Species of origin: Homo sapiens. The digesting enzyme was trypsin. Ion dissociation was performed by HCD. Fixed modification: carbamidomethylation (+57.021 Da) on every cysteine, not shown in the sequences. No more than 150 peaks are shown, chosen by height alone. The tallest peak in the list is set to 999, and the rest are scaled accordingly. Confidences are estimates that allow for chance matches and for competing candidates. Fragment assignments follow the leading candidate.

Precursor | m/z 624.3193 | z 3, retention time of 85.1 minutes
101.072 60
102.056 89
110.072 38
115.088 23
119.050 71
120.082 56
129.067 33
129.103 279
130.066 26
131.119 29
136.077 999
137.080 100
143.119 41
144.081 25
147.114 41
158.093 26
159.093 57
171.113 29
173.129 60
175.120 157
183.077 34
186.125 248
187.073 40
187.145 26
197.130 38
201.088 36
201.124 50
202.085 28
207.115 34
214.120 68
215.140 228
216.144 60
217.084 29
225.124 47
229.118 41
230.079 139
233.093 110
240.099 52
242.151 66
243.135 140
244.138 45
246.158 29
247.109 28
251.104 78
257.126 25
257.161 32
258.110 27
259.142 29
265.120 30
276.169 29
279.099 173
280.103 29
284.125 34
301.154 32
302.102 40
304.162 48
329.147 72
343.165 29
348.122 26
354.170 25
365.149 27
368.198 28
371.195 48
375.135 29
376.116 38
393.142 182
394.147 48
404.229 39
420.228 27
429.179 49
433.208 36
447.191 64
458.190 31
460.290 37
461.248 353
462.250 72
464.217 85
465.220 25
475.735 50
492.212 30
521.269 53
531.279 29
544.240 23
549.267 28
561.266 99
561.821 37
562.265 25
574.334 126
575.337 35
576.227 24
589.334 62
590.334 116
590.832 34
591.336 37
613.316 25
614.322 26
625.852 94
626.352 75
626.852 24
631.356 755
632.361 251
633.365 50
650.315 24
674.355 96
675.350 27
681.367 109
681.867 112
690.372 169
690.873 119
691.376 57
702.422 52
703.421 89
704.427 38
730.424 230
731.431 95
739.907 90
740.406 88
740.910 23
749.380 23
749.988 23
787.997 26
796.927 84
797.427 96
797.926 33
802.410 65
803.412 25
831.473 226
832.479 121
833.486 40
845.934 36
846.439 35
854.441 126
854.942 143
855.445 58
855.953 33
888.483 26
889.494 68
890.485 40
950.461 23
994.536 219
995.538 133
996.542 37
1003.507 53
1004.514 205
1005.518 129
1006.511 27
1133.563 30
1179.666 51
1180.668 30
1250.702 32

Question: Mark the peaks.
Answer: 175.120: y1+ +R; 276.169: y2+ +T; 404.229: y3+ +Q; 461.248: y4+ +G; 574.334: y5+ +L; 631.356: y6+ +G; 730.424: y7+ +V; 831.473: y8+ +T; 994.536: y9+ +Y; 561.821: y10++ +K; 1179.666: y11+ +G; 590.334: y11++; 1250.702: y12+ +A; 690.372: y13++ +E; 739.907: y14++ +V; 796.927: y15++ +N; 854.441: y16++ +N[Deamidated]; 279.099: b2+ +YN[Deamidated]; 393.142: b3+ +N; 492.212: b4+ +V; 158.093: y1-NH3+; 259.142: y2-NH3+; 681.367: y13-H2O++; 845.934: y16-NH3++; 375.135: b3-H2O+; 376.116: b3-NH3+; 251.104: a2+; 365.149: a3+; 464.217: a4+; 129.067: int. AG; 143.119: int. GL-CO; 171.113: int. GL; 173.129: int. TV-CO; 183.077: int. EA-H2O; 186.125: int. GK; 201.088: int. EA; 201.124: int. TV; 202.085: int. N[Deamidated]N-CO; 214.120: int. NV; 229.118: int. VE; 230.079: int. N[Deamidated]N; 240.099: int. EAG-H2O; 247.109: int. YT-H2O; 257.161: int. AGK; 258.110: int. EAG; 265.120: int. YT; 329.147: int. N[Deamidated]NV; 343.165: int. NVE; 420.228: int. AGKY; 458.190: int. N[Deamidated]NVE; 101.072: immonium Q; 102.056: immonium E; 136.077: immonium Y; 137.080: immonium Y isotope; 280.103: b2+ isotope; 394.147: b3+ isotope; 462.250: y4+ isotope; 465.220: a4+ isotope; 575.337: y5+ isotope; 590.832: y11++ isotope; 591.336: y11++ 2nd isotope; 632.361: y6+ isotope; 633.365: y6+ 2nd isotope; 681.867: y13-H2O++ isotope; 690.873: y13++ isotope; 691.376: y13++ 2nd isotope; 731.431: y7+ isotope; 740.406: y14++ isotope; 740.910: y14++ 2nd isotope; 797.427: y15++ isotope; 797.926: y15++ 2nd isotope; 832.479: y8+ isotope; 833.486: y8+ 2nd isotope; 846.439: y16-NH3++ isotope; 854.942: y16++ isotope; 855.445: y16++ 2nd isotope; 855.953: y16++ 3rd isotope; 995.538: y9+ isotope; 996.542: y9+ 2nd isotope; 1180.668: y11+ isotope

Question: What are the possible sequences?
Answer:
1) YN[Deamidated]NVEAGKYTVGLGQTR - confident, 98%

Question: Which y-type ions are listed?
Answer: y1, y2, y3, y4, y5, y6, y7, y8, y9, y10, y11, y12, y13, y14, y15 and y16.